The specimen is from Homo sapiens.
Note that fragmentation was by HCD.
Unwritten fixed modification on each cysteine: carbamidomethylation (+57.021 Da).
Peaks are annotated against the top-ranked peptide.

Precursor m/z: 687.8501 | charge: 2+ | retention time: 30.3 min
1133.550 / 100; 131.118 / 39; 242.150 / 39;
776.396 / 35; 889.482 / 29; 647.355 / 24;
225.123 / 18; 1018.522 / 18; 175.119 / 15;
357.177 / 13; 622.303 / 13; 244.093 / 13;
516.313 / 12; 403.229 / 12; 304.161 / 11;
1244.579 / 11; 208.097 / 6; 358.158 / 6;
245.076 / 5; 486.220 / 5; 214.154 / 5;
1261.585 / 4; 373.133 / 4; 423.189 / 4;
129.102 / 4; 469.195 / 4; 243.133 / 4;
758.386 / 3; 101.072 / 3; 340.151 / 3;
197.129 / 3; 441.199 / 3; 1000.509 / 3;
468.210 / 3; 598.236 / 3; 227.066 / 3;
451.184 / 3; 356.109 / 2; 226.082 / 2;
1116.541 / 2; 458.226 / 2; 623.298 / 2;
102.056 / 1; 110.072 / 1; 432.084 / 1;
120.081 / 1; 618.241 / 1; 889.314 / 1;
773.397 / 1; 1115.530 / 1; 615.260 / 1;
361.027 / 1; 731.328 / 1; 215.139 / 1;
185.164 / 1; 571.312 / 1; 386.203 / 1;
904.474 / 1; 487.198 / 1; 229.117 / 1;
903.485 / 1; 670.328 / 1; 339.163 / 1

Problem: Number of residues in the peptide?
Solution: Its length is 11 residues.

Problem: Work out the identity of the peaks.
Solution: 1133.550 [y9] | 242.150 [b2] | 776.396 [y6] | 889.482 [y7] | 647.355 [y5] | 225.123 [b2-17] | 1018.522 [y8] | 175.119 [y1] | 357.177 [b3] | 622.303 [y10-18^2] | 244.093 [int(QD)] | 516.313 [y4] | 403.229 [y3] | 304.161 [y2] | 1244.579 [y10-17] | 358.158 [int(DEL)] | 245.076 [int(DE)] | 486.220 [b4] | 214.154 [a2] | 373.133 [int(QDE)] | 469.195 [b4-17] | 243.133 [int(EL)] | 758.386 [y6-18] | 101.072 [imm Q] | 340.151 [b3-17] | 1000.509 [y8-18] | 468.210 [b4-18] | 227.066 [int(DE-18)] | 458.226 [a4] | 102.056 [imm E] | 1115.530 [y9-18] | 215.139 [int(EL-28)] | 386.203 [y3-17] | 229.117 [int(VE)] | 339.163 [b3-18]

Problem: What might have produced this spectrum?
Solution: LQDELEMLVER (confidence 99%)

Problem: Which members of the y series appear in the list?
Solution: y1, y2, y3, y4, y5, y6, y7, y8 and y9.

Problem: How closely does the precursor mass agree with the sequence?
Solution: The calculated m/z is 687.8503, so the error is -0.3 ppm.